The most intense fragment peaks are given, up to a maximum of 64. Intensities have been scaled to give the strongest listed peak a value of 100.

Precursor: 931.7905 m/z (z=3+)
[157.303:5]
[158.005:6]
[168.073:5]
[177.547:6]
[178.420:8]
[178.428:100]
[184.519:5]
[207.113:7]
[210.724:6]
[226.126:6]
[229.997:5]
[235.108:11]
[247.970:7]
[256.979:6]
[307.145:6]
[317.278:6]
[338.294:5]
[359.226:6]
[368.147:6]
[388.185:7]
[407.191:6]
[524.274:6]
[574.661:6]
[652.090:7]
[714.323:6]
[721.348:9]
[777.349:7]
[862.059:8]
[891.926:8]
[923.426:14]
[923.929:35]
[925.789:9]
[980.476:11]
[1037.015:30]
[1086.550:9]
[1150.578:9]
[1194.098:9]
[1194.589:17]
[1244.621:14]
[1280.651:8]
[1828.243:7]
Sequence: YAATSQVLLPSKDVM(ox)Q(deam)GTDEHVVC(cam)K
Confidence: 0.70
Fragment matches: 207.113: a2; 235.108: b2; 307.145: y2; 388.185: internal ATSQ; 407.191: b4; 891.926: y16-64(2+); 923.929: y16(2+); 925.789: prec-18(3+); 980.476: y17(2+); 1037.015: y18(2+); 1086.550: y19(2+); 1150.578: y20(2+); 1194.098: y21(2+); 1194.589: b22(2+); 1244.621: y22(2+)

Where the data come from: This one is from Homo sapiens. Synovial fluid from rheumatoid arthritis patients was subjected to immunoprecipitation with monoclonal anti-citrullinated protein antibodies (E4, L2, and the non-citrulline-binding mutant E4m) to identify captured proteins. The digest was prepared with trypsin. Peptides were fragmented with HCD and the spectra were recorded on Orbitrap Fusion Lumos.